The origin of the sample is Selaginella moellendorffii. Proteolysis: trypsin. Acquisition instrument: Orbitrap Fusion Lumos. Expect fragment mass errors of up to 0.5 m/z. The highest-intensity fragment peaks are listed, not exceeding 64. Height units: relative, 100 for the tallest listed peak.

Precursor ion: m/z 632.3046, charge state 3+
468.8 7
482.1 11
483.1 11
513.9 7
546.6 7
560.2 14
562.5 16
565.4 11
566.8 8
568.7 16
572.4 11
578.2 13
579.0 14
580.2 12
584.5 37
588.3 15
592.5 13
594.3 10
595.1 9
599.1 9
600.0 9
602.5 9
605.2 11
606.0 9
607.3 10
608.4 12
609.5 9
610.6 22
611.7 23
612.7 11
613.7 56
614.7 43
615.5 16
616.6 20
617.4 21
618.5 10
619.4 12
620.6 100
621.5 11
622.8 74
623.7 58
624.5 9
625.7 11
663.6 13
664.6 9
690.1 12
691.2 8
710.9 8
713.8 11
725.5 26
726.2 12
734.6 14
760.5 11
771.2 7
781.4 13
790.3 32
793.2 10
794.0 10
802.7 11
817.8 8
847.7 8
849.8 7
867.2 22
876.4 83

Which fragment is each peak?
mz,ion
468.8,y9 2+
562.5,y5
568.7,y11 2+
584.5,y17 3+
613.7,y18 3+
663.6,y6
690.1,y13 2+
710.9,b15 2+
725.5,y14 2+
734.6,y7
760.5,b8
790.3,y15 2+
847.7,y16 2+
849.8,y8

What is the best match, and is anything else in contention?
GSGDEAQDKASDATSSLKK
Confidence in the match: 99%